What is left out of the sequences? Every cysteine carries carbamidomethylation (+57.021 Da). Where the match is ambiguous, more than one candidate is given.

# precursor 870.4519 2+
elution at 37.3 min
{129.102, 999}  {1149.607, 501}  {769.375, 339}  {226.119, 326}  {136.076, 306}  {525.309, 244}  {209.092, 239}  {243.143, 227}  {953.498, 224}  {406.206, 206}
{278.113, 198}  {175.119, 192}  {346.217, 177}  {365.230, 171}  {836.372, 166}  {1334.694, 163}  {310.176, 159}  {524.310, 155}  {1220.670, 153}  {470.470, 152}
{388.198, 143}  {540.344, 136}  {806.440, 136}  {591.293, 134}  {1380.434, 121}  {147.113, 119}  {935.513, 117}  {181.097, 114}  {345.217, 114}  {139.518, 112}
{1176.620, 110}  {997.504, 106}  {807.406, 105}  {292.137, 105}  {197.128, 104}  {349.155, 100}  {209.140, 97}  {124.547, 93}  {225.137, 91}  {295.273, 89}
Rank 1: NKYNAPVAISEKDYK (almost certain)
Theoretical neutral mass: 1738.8890 Da
Intensity explained: 58%
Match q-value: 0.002
Observed mass: 1738.889 Da
Ion assignments:
mz,ion
147.113,y_1
310.176,y_2
769.375,y_6
953.498,y_8
1149.607,y_10
1220.670,y_11
1334.694,y_12
243.143,b_2
406.206,b_3
591.293,b_5
129.102,y_1-H2O
225.137,b_2-H2O
226.119,b_2-NH3
388.198,b_3-H2O
197.128,internal PV
278.113,internal YN
136.076,imm(Y)

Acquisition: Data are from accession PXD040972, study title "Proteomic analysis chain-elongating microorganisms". Sample details: organism: Clostridium kluyveri-dominated enrichment culture; material: cell pellet; medium: mineral medium. The proteins had been digested by trypsin. These are HCD spectra acquired on Q Exactive.